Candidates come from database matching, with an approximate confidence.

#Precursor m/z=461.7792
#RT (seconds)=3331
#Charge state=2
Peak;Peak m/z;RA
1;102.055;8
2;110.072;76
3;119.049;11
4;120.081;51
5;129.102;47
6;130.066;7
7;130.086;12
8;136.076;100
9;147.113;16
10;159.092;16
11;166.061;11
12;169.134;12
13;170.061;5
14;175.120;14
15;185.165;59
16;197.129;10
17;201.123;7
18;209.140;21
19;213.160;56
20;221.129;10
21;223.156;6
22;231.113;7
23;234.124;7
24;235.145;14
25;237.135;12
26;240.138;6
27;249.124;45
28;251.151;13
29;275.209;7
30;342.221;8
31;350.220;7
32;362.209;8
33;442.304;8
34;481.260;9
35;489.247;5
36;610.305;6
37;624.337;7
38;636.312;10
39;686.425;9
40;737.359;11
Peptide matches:
1) HVPFPVVK [85%]
Modifications: none | Precursor mass error: +0.2 ppm | Bonds covered: 3 of 7 | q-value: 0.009
Assigned peaks:
* 147.11 = y1
* 442.30 = y4
* 686.43 = y6
* 237.14 = b2
* 481.26 = b4
* 129.10 = y1-H2O
* 130.09 = y1-NH3
* 209.14 = a2
* 110.07 = immonium H
* 120.08 = immonium F

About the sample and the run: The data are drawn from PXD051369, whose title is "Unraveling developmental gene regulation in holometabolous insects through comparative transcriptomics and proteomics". Source species: Bombyx mori. Conditions of this sample: material: whole animal; time: pupa, day 3 post-pupation; stage: pupa. The sample was digested using trypsin. Instrument: Orbitrap Exploris 480; fragmentation: HCD.